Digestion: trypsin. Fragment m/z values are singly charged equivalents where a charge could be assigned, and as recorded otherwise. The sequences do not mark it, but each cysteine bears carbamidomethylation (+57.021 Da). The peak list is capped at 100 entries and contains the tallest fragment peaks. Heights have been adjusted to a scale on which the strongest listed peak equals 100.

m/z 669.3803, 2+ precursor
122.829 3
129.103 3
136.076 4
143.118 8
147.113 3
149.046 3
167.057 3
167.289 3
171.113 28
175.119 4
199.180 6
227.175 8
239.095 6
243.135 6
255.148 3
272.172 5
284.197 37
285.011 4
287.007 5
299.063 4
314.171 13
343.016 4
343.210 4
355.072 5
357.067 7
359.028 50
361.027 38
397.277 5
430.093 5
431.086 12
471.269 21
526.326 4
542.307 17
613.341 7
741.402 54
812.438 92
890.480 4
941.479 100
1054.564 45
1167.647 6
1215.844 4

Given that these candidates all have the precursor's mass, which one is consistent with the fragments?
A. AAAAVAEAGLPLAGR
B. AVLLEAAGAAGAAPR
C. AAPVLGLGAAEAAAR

Answer: B

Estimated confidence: confident
Fragment ions: y1 175.119, y2 272.172, y3 343.210, y5 471.269, y6 542.307, y7 613.341, y9 741.402, y10 812.438, y11 941.479, y12 1054.564, y13 1167.647, b2 171.113, b3 284.197, b4 397.277, b5 526.326, y2-17 255.148, a2 143.118, int(LL-28) 199.180, int(LL) 227.175, int(LE) 243.135, int(LEA) 314.171